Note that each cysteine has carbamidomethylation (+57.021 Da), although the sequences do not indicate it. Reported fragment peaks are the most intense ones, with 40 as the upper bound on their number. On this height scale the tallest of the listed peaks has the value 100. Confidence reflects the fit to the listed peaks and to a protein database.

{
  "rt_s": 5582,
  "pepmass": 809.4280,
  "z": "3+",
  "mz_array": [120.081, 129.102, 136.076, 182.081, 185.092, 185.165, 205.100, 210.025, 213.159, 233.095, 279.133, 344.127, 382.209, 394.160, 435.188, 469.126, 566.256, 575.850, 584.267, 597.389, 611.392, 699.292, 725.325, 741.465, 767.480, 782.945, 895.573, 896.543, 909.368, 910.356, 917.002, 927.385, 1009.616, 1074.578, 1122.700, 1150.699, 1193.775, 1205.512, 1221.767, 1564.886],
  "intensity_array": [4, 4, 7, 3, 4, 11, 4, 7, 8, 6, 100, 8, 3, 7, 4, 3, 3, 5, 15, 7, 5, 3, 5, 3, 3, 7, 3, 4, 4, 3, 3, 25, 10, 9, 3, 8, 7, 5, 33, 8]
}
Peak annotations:
immonium Y	136.076
y1	182.081
a2	185.165
b2	213.159
y2	279.133
internal-PMD	344.127
internal-PNGL	382.209
y3	394.160
internal-PNGLSD	584.267
b11²⁺	611.392
b7	767.480
b14²⁺	782.945
b8	895.573
b17²⁺	917.002
b9	1009.616
b20²⁺	1074.578
b10	1122.700
a11	1193.775
y11	1205.512
b11	1221.767
b14	1564.886
Best match: IVLVRDAKNLVPMDPNGLSDPY (near certain, 99%)
Modified residues: none
Elemental formula: C108H176N28O33S
Precursor mass error: -2.2 ppm
Protein match: Protein kinase C beta type (PRKCB, P05771)
Residues: 174-195
Protein's organism: Homo sapiens
Measured neutral mass: 2425.262 Da
Order not fixed by the main ion series: I1-V2, L3-A7, P12-D14, P15-G17, L18-S19

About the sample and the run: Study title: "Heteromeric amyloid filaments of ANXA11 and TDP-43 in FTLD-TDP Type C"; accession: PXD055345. Sample species: Homo sapiens. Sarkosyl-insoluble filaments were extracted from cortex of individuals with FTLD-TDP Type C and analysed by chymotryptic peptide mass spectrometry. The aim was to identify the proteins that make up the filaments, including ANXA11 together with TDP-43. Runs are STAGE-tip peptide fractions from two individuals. Experimental condition: material: prefrontal cortex, sarkosyl-insoluble filament extract; clinical group: FTLD-TDP type C; extract: sarkosyl-insoluble, chymotrypsin digest; fraction: 1. The protein sample was treated with chymotrypsin for digestion. The measurements used Q Exactive Plus as the mass spectrometer and HCD for fragmentation.